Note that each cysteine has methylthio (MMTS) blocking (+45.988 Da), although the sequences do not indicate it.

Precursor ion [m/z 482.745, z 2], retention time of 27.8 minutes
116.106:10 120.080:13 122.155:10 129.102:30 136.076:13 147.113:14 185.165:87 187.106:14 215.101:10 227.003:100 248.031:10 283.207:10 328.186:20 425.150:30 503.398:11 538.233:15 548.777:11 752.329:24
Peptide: LVDVICEK (confident, 99%)
Elemental formula: C41H73N9O13S2
Theoretical neutral mass: 963.4769 Da
Explained intensity: 57%
Bond coverage: 5 of 7
Observed mass: 963.475 Da
Order taken from the database: L1-V2, C6-E7
Fragment matches: 147.11 = y1; 425.15 = y3; 538.23 = y4; 752.33 = y6; 328.19 = b3; 129.10 = y1-H2O; 185.17 = a2; 187.11 = VD-CO internal; 215.10 = VD internal

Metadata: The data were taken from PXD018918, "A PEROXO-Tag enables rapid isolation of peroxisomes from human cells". The material is from Homo sapiens. The study introduces a peroxisome-targeted 3XHA epitope tag (PEROXO-Tag) and an anti-HA immunoprecipitation workflow for rapid isolation of peroxisomes from HEK293T cells, characterised by proteomics. Sample conditions: strain: HEK293T; material: peroxisome immunoprecipitate; extract: anti-HA immunoprecipitation (PEROXO-IP); pool: Control-PEROXO and HA-PEROXO cells combined, high pH fractionated. Enzyme: trypsin. Instrument: Q Exactive HF-X (fragmentation by HCD).